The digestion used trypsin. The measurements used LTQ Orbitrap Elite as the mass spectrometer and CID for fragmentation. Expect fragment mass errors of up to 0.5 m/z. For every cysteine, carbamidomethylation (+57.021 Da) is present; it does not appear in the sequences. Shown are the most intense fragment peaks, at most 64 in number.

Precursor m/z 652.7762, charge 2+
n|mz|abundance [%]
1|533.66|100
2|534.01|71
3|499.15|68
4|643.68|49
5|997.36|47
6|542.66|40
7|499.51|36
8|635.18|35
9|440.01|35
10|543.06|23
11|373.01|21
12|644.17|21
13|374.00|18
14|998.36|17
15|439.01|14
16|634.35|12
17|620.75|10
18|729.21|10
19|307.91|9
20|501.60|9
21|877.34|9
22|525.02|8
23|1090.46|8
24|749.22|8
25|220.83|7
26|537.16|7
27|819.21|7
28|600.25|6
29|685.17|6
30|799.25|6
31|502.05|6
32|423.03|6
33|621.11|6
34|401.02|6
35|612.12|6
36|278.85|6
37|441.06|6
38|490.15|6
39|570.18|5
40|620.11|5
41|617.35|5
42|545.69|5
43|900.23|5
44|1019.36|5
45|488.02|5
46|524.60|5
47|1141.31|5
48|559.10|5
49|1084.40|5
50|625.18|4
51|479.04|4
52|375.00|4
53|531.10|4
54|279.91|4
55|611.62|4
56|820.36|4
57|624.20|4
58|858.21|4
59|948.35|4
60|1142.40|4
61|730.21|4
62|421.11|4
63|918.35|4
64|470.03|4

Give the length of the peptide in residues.
It contains 11 residues.

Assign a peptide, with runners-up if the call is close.
YGSPTNDM[Oxidation]FEK, probability 99%

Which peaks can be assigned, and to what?
307.91: b3, 423.03: y3, 488.02: b5-18, 499.15: y8^2, 533.66: y9-18^2, 542.66: y9^2, 570.18: y4, 620.11: b6, 643.68: prec-18^2, 685.17: y5, 799.25: y6, 900.23: y7, 997.36: y8, 998.36: y8+i, 1084.40: y9

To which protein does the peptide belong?
O-succinylhomoserine sulfhydrylase (metZ, A0A179BD82, Rhizobium leguminosarum), residues 58 to 68 (not unique: other genes encoding it, 2).

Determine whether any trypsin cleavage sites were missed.
No site was missed.